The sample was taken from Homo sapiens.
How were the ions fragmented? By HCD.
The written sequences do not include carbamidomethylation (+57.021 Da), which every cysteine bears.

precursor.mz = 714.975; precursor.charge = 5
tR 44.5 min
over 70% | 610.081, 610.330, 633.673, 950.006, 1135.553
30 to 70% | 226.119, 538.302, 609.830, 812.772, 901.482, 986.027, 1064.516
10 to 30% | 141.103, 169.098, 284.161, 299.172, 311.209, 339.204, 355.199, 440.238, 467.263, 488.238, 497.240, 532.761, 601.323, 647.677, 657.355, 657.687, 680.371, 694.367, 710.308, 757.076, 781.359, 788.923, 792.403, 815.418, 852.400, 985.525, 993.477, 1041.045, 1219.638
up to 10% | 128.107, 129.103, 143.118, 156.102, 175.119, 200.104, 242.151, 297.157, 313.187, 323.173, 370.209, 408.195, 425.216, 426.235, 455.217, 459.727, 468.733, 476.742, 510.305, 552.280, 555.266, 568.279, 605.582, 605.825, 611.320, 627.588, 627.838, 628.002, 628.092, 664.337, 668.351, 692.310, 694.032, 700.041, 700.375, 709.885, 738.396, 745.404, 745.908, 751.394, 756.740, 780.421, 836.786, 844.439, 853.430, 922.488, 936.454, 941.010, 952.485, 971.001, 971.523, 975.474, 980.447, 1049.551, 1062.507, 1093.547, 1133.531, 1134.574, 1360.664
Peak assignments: 175.119: y1 +R; 440.238: y3 +QH; 555.266: y4 +D; 668.351: y5 +I; 815.418: y6 +F; 952.485: y7 +H; 476.742: y7 2+; 1219.638: y10 +PGL; 709.885: y12 2+ +AK; 745.404: y13 2+ +A; 788.923: y14 2+ +S; 901.482: y16 2+ +PQ; 601.323: y16 3+; 950.006: y17 2+ +P; 633.673: y17 3+; 985.525: y18 2+ +A; 657.355: y18 3+; 1049.551: y19 2+ +Q; 700.041: y19 3+; 756.740: y21 3+ +GI; 780.421: y22 3+ +A; 812.772: y23 3+ +P; 156.102: b1 +[Acetyl]-L; 284.161: b2 +Q; 355.199: b3 +A; 426.235: b4 +A; 664.337: b6 +TH; 792.403: b7 +Q; 425.216: b8 2+ +G; 936.454: b9 +S; 468.733: b9 2+; 993.477: b10 +G; 497.240: b10 2+; 1064.516: b11 +A; 532.761: b11 2+; 1135.553: b12 +A; 568.279: b12 2+; 1360.664: b15 +PAG; 844.439: y15-NH3 2+; 1041.045: y19-NH3 2+; 459.727: b9-H2O 2+; 975.474: b10-H2O; 488.238: b10-H2O 2+; 128.107: a1; 141.103: int AP-CO; 169.098: int AP; 200.104: int QA; 226.119: int PQ; 242.151: int IQ; 297.157: int QAP; 299.172: int GIQ; 313.187: int IQA; 323.173: int PPQ; 339.204: int PAGI; 370.209: int AGIQ; 467.263: int PAGIQ; 538.302: int PAGIQA; 552.280: int PPQSAA; 657.687: y18 3+ iso1; 700.375: y19 3+ iso1; 745.908: y13 2+ iso1; 757.076: y21 3+ iso1; 986.027: y18 2+ iso1
Assignment: [Acetyl]-LQAATHQGSGAAPAGIQAPPQSAAKPGLHFIDQHR
Posterior probability: 99%
Molecular formula: C156H244N50O47
Calculated monoisotopic mass: 3569.8240 Da
Source protein: Apoptosis-associated speck-like protein containing a CARD (PYCARD, Q9ULZ3)
Measured neutral mass: 3569.839 Da
Order not shown by the fragments: T5-H6, P20-Q21, A24-K25, P26-L28, Q33-H34